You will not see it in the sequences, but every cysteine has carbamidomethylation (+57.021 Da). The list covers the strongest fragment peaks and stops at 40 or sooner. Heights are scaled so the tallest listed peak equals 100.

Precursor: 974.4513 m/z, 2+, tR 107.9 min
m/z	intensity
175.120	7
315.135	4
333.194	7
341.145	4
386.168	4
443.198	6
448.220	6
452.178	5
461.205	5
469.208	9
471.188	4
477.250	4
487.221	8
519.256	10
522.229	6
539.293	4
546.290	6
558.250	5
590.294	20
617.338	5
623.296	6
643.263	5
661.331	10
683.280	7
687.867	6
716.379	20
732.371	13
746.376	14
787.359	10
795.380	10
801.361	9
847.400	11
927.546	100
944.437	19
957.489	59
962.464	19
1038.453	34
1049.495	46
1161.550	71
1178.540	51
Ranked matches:
1. TAQADATQWGADAAAADWK, probability 99%
PTMs: none | Molecular formula: C84H122N24O30 | Intensity explained: 28% | Bond coverage: 10 of 18 | Protein match: Small ribosomal subunit protein uS2 (Q8MPF7) | Organism: Toxoplasma gondii | Order not shown by the fragments: T1-D5, T7-Q8, W9-A11, W18-K19
Identified fragments:
1161.550 → y11
590.294 → y5
732.371 → y7
847.400 → y8
661.331 → y6
519.256 → y4
787.359 → b8
469.208 → b5-H2O
487.221 → b5
333.194 → y2
448.220 → y3
558.250 → b6
386.168 → int. AQAD

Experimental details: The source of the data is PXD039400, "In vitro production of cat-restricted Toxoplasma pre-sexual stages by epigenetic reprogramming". The study's record names Homo sapiens and Toxoplasma gondii RH. Recorded for this sample: strain: RH AP2XII-1 mAID / AP2XI-2 mAID; material: infected human foreskin fibroblast cells; genotype: AP2XII-1 and AP2XI-2 conditional double knockdown (auxin-inducible degron); treatment: indole-3-acetic acid (AP2 depletion); time: 48 h; medium: DMEM with 10% fetal bovine serum. For digestion, trypsin was used. Note that the instrument was Q Exactive HF.